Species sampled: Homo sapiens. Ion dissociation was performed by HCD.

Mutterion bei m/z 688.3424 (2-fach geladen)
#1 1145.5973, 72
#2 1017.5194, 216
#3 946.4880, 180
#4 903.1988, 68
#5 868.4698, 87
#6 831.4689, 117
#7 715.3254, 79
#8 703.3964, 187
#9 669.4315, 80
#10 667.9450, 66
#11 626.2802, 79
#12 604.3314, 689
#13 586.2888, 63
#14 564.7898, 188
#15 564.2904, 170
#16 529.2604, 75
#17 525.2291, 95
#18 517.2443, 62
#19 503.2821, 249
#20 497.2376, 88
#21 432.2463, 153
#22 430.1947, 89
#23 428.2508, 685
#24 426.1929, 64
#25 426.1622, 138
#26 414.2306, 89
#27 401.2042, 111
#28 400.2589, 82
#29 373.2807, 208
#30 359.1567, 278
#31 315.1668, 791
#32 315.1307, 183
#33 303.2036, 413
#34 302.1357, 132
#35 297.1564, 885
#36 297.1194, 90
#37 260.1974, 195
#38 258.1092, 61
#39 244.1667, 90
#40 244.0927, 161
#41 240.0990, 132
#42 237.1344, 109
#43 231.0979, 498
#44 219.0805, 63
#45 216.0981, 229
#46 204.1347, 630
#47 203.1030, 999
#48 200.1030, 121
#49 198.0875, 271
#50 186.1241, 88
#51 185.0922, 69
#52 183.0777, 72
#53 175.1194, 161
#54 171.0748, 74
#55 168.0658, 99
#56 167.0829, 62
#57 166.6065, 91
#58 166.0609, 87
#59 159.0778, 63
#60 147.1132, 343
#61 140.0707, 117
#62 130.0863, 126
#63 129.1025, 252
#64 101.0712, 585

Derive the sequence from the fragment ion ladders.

The precursor m/z of 688.3424 at charge 2+ translates to a neutral mass of 1374.670 Da.

y series from the C-terminal end, starting value H2O + H+ (19.018):
y1 147.1132: +128.0954 = K
y2 204.1347: +57.0215 = G
y3 303.2036: +99.0689 = V
y4 432.2463: +129.0427 = E
y5 503.2821: +71.0358 = A
y6 604.3314: +101.0493 = T
y7 703.3964: +99.0650 = V
y9 946.4880: +243.0916 = a gap (could be D + Q, or E + N, or G + W, in either order)
y10 1017.5194: +71.0314 = A
What remains between the final y ion and the whole peptide (MH+)? 358.16 = a gap of unknown composition

Starting from a proton (1.007), the b series reads from the N-terminus:
b2 231.0979: +230.0906 = a gap (could be E + T, or M + V, in either order)
b3 359.1567: +128.0588 = Q
b4 430.1947: +71.0380 = A

Reading, N- to C-terminus: [230.0906 Da]QA[243.0916 Da]VTAEVGK (unresolved stretches are given as masses).

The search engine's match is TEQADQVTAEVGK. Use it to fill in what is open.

TE accounts for the 230.0906 gap (calc. 230.090).
DQ accounts for the 243.0916 gap (calc. 243.086).
The whole peptide comes to 1374.663 Da, against 1374.670 measured.

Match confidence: 99%
Peak identities: Imm-Q (101.07) | y1-H2O (129.10) | y1-NH3 (130.09) | y1 (147.11) | y2-H2O (186.12) | int QA (200.10) | a2 (203.10) | y2 (204.13) | int DQ-CO (216.10) | b2 (231.10) | int EQ-H2O (240.10) | int DQ (244.09) | int EQ (258.11) | int TAE (302.14) | y3 (303.20) | int QAD (315.13) | b3 (359.16) | int VTAE (401.20) | b4 (430.19) | y4 (432.25) | y5 (503.28) | y11-H2O++ (564.29) | y11-H2O++ M+1 (564.79) | y6 (604.33) | y7 (703.40) | y9 (946.49) | y10 (1017.52)